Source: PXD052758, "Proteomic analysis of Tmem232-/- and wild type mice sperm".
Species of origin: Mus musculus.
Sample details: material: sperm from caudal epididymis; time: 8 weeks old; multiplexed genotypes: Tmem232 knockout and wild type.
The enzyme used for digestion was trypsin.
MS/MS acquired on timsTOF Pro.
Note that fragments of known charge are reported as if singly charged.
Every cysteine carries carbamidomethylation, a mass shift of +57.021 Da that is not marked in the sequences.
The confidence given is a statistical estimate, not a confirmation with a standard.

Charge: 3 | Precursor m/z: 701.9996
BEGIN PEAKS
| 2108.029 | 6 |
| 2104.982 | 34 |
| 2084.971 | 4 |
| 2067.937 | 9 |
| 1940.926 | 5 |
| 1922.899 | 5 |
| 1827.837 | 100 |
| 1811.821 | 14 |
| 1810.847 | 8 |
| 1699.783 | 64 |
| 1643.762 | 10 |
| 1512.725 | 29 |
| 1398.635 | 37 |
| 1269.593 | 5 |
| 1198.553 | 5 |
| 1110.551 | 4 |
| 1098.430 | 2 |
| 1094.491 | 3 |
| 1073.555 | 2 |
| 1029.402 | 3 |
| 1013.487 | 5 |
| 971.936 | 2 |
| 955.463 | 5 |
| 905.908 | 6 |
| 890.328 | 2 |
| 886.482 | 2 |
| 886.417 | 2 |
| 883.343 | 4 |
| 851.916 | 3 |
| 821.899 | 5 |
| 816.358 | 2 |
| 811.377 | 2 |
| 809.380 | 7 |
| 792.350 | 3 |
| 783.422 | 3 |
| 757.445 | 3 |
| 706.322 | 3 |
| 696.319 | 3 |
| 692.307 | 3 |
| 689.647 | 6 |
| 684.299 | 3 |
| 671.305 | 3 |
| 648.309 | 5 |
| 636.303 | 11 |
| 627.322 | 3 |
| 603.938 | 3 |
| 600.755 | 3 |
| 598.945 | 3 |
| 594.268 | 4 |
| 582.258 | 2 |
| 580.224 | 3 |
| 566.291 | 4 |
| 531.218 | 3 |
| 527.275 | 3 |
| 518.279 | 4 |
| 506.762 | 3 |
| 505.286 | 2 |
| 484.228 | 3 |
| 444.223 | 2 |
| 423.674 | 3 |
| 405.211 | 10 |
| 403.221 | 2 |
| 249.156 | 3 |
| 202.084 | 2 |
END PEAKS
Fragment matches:
y7: 627.322
y8 +R: 783.422
y10 +GD: 955.463
y13 +GEG: 1198.553
y14 +A: 1269.593
y15 +E: 1398.635
y18 +GML: 1699.783
y19 +Q: 1827.837
y20 +L: 1940.926
b3 +YLQ: 405.211
y19-NH3²⁺: 905.908
y20-H2O: 1922.899
b4-H2O: 444.223
prec-NH3³⁺: 696.319
int GSG: 202.084
What it could be:
#1 YLQGMLEAGEGGDRPGSGGPR (prob. 99%)
Mods: none
Monoisotopic mass: 2102.9804 Da
Error: -1.6 ppm
Share of listed intensity explained: 50%
Bonds covered: 9 of 20
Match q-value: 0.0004
Protein: PDZ and LIM domain protein 4 (Pdlim4, P70271)
Location: 213-233
Taxon: Mus musculus
Stretches of unproven order: G4-L6, G9-G11, G12-D13, P15-R21